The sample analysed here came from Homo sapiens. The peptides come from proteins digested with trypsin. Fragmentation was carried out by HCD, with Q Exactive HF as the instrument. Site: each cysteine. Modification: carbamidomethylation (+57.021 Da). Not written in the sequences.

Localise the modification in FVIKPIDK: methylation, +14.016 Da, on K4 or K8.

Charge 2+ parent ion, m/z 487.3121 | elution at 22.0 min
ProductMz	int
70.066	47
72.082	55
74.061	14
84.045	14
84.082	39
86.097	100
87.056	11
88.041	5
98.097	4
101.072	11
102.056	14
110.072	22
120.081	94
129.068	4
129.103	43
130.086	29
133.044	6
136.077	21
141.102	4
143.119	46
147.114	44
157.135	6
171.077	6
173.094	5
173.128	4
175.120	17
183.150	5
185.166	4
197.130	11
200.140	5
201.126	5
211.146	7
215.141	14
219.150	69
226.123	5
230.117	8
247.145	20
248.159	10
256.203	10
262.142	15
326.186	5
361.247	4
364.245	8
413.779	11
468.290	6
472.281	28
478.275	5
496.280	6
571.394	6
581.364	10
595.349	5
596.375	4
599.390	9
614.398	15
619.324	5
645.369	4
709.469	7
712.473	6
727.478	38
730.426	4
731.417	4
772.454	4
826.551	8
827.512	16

A fit to y1 at 147.114, y4 at 472.281 and b7 at 827.512 is obtained with K4 and not with K8. Localized to K4: FVIK[+14.0157]PIDK.

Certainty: fairly high, 90%
Assignments: immonium P at 70.066; immonium V at 72.082; immonium K-NH3 at 84.082; immonium L/I at 86.097; immonium D at 88.041; immonium F at 120.081; y1-H2O at 129.103; y1-NH3 at 130.086; y1 at 147.114; PI-CO internal at 183.150; PI internal at 211.146; a2 at 219.150; b2 at 247.145; IK[+14.0157] internal at 256.203; y2 at 262.142; y6²⁺ at 364.245; y7²⁺ at 413.779; K[+14.0157]PID internal at 468.290; y4 at 472.281; y5-H2O at 596.375; b5 at 599.390; y5 at 614.398; y6-H2O at 709.469; b6 at 712.473; y6 at 727.478; y7 at 826.551; b7 at 827.512